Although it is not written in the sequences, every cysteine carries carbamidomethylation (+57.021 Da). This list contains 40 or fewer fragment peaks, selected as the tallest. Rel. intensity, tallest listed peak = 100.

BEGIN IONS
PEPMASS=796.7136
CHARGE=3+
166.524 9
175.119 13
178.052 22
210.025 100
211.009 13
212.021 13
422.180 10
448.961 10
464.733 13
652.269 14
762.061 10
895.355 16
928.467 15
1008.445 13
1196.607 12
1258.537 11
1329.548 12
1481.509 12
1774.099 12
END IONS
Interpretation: not identified

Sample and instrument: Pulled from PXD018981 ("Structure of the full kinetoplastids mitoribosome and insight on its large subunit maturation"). Organisms in this study: Leishmania tarentolae and Trypanosoma cruzi cruzi. What were the spectra measured on? Q Exactive.